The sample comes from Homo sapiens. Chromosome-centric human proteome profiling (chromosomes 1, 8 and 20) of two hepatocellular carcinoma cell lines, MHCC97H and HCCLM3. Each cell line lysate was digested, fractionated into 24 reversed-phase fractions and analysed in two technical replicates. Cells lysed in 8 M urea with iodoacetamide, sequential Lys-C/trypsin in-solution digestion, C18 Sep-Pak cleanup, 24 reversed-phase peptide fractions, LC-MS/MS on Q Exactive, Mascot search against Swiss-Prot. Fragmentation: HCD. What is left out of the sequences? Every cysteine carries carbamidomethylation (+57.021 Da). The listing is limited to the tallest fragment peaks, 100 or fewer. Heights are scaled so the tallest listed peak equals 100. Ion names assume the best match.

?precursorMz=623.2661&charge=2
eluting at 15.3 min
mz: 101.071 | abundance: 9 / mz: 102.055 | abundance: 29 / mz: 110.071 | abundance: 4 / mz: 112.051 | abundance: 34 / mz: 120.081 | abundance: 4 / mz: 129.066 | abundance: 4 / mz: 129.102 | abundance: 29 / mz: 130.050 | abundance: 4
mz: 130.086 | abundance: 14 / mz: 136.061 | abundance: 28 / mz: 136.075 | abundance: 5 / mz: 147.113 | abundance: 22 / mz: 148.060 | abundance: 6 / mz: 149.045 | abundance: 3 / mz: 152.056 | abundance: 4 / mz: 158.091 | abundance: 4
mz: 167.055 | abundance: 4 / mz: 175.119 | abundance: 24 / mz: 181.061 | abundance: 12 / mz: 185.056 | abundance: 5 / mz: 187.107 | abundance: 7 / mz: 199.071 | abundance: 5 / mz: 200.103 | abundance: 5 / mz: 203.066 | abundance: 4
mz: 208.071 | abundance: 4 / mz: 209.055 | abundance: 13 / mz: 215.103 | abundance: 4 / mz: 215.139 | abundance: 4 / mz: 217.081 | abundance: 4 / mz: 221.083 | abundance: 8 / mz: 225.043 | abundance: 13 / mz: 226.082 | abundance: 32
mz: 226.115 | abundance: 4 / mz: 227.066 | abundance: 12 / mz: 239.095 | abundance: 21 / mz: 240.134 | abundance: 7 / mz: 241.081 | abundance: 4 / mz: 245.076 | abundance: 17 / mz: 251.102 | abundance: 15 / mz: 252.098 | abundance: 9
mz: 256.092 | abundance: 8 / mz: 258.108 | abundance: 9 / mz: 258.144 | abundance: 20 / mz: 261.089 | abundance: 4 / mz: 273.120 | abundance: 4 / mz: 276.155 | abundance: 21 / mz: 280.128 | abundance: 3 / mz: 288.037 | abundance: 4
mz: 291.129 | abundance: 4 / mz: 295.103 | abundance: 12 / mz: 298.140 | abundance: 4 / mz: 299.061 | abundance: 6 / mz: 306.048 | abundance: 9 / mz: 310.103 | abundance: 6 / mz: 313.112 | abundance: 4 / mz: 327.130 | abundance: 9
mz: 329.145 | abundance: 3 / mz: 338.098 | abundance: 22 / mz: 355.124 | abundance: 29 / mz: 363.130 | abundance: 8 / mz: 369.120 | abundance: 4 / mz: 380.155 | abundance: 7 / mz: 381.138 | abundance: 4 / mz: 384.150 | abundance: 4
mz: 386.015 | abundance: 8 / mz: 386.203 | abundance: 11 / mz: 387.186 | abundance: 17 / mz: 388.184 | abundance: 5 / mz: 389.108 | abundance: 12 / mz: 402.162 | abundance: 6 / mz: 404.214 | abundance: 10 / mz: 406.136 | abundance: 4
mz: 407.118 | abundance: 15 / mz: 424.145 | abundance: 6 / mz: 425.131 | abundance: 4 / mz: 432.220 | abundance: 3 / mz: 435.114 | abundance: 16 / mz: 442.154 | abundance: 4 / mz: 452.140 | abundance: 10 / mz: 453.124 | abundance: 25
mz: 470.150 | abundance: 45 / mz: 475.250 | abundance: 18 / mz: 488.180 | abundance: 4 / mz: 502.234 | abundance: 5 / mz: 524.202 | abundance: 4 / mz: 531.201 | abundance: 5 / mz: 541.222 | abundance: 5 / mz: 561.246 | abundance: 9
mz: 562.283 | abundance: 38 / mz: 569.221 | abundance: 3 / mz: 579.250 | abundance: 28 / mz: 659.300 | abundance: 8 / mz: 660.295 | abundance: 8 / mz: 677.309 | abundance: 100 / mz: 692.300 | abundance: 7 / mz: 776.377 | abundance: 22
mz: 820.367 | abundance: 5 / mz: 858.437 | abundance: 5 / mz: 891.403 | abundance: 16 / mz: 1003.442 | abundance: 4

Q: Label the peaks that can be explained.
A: 147.113 y1, 276.155 y2, 404.214 y3, 475.250 y4, 562.283 y5, 677.309 y6, 776.377 y7, 891.403 y8, 226.082 b2, 355.124 b3, 470.150 b4, 569.221 b5, 129.102 y1-H2O, 130.086 y1-NH3, 258.144 y2-H2O, 386.203 y3-H2O, 387.186 y3-NH3, 659.300 y6-H2O, 208.071 b2-H2O, 209.055 b2-NH3, 338.098 b3-NH3, 452.140 b4-H2O, 453.124 b4-NH3, 327.130 a3, 442.154 a4, 541.222 a5, 185.056 internal DS-H2O, 187.107 internal DV-CO, 200.103 internal AQ, 203.066 internal DS, 215.103 internal DV, 217.081 internal ED-CO, 227.066 internal ED-H2O, 245.076 internal ED, 258.108 internal QE, 329.145 internal AQE, 402.162 internal DSAQ, 101.071 imm Q, 102.055 imm E

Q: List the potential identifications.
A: (-17.03)-QNEDVDSAQEK
Confidence in the match: 99%

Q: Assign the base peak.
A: What appears at m/z 677.309 is y6, namely the last 6 residues (DSAQEK), charge 1+.